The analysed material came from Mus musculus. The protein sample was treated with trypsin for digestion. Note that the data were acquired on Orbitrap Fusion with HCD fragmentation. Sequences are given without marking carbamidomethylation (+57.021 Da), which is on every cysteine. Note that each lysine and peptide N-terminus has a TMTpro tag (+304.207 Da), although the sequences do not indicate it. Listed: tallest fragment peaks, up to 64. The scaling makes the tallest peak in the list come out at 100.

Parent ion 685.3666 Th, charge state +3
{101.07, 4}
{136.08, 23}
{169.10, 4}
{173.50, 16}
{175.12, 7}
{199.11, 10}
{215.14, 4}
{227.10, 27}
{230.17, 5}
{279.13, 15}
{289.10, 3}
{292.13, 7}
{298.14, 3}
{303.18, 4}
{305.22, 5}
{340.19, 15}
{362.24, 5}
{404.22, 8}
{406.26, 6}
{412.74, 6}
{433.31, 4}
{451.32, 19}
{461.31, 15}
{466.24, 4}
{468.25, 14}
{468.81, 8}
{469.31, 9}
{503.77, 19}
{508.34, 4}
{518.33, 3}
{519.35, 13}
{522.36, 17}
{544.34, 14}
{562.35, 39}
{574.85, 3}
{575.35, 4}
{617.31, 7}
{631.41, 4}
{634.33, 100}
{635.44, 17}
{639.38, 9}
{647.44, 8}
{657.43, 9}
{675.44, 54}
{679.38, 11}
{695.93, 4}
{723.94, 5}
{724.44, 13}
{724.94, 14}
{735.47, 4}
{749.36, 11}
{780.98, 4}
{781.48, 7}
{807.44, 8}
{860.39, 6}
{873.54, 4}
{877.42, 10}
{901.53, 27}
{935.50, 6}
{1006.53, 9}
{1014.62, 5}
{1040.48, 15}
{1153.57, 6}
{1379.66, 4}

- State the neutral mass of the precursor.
  The m/z less the proton mass (1.00728), all multiplied by 3, is 2053.078 Da.

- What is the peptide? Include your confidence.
  1) GVTLPELYQDPAYQR (0.99)

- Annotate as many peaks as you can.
  Imm-Q at 101.07; Imm-Y at 136.08; int. PA at 169.10; y1 at 175.12; int. PE-28 at 199.11; int. TL at 215.14; int. PE at 227.10; int. YQ at 292.13; y2 at 303.18; cleaved tag at 305.22; int. LPE at 340.19; b1 at 362.24; a2 at 433.31; b2 at 461.31; y3 at 466.24; b3-18 at 544.34; b3 at 562.35; y5-17 at 617.31; y5 at 634.33; a4 at 647.44; b4-18 at 657.43; b4 at 675.44; y6 at 749.36; y7-17 at 860.39; a6 at 873.54; y7 at 877.42; b6 at 901.53; b7 at 1014.62; y8 at 1040.48; y9 at 1153.57; y11 at 1379.66